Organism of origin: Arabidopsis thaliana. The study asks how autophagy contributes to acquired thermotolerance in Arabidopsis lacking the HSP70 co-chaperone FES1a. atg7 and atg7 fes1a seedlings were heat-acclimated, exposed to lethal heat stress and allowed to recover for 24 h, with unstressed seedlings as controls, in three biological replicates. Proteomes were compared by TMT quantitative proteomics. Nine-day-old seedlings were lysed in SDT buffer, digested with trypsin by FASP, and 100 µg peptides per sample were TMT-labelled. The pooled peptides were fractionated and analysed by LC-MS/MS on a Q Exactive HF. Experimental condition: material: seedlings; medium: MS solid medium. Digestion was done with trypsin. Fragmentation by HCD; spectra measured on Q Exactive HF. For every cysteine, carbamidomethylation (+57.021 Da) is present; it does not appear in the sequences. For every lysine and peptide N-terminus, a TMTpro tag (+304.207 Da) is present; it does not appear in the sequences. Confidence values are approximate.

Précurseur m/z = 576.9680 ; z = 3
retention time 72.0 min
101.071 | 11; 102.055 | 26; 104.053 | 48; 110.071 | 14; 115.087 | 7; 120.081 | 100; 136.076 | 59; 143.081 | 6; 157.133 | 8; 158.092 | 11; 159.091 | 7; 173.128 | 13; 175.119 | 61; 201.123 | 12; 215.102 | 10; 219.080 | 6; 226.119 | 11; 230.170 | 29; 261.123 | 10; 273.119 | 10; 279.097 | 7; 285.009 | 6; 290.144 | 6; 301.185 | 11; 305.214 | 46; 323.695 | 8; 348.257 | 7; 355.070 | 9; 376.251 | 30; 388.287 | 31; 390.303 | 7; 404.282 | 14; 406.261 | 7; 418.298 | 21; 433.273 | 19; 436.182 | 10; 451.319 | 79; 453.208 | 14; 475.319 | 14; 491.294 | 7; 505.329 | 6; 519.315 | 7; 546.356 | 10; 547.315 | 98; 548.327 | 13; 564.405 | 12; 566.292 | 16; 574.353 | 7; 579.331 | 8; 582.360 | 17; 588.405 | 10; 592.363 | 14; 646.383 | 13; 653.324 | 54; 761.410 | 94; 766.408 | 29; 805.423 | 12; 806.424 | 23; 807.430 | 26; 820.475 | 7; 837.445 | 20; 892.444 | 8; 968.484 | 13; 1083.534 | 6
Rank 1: AGNVDMALSLYDR
Estimated confidence: 0.99
Modified residues: only the fixed ones
Elemental formula: C68[13C]7H122N18[15N]2O24S
Mass error: -0.9 ppm
Intensity explained: 54%
Neutral mass: 1727.882 Da
Residues the ladder does not order: none
Matched peaks: 547.32 b3, 761.41 b5, 175.12 y1, 136.08 immonium Y, 653.32 y5, 104.05 immonium M, 305.21 intact tag, 376.25 b1, 766.41 y6, 837.45 y7, 433.27 b2, 566.29 y4, 453.21 y3, 646.38 b4, 968.48 y8, 173.13 int(LS-CO), 201.12 int(LS), 158.09 y1-NH3, 273.12 y2-NH3, 436.18 y3-NH3, 215.10 int(VD), 892.44 b6, 519.32 a3, 279.10 int(YD), 348.26 a1, 290.14 y2